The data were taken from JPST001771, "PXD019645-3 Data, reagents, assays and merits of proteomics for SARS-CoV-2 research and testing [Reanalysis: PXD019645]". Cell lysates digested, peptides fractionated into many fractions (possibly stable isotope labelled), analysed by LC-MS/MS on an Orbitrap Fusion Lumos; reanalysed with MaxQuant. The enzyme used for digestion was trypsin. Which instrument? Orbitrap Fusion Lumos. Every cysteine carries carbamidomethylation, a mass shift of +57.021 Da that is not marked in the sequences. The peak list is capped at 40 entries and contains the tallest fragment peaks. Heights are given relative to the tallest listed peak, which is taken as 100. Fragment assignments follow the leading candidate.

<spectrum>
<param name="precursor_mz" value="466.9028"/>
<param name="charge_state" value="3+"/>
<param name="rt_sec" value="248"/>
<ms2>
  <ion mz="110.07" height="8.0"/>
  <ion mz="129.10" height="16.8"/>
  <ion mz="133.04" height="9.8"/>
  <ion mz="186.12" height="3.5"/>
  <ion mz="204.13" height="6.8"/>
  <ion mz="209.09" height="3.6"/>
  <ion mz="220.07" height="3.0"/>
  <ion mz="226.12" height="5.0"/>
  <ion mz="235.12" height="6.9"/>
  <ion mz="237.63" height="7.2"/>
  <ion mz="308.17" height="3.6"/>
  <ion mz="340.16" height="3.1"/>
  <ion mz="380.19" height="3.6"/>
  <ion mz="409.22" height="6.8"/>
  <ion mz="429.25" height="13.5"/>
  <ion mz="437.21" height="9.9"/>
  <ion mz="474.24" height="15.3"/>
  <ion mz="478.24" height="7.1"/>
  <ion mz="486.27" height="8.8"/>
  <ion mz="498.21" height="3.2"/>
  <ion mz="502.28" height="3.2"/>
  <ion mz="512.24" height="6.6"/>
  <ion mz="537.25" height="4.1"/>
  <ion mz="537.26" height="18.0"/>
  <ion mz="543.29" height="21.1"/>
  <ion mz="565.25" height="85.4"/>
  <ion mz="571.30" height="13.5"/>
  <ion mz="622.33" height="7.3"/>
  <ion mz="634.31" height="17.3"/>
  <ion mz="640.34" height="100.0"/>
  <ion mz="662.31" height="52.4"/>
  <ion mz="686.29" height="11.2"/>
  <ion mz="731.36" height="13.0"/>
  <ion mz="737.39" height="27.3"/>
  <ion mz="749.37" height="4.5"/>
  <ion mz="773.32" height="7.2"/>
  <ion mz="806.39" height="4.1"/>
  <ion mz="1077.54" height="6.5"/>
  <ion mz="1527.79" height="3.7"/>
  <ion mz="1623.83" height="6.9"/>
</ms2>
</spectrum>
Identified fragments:
204.13 → y2 +GK
429.25 → y5 +PGA
486.27 → y6 +G
543.29 → y7 +G
640.34 → y8 +P
737.39 → y9 +P
308.17 → b3 +GLH
565.25 → b5 +CP
662.31 → b6 +P
380.19 → b7(2+) +P
129.10 → y1-H2O
186.12 → y2-H2O
537.26 → a5
634.31 → a6
226.12 → int. PGA
437.21 → int. PGGPGA
110.07 → immonium H
133.04 → immonium C(cam)
Best candidate: GLHCPPPPGGPGAGK
Reliability: near certain
Mods: only the fixed ones | Elemental formula: C61H95N19O17S | Mass error: -0.6 ppm | Precursor neutral mass: 1397.687 Da | Order taken from the database: G1-H3, C4-P5, P11-A13, G14-K15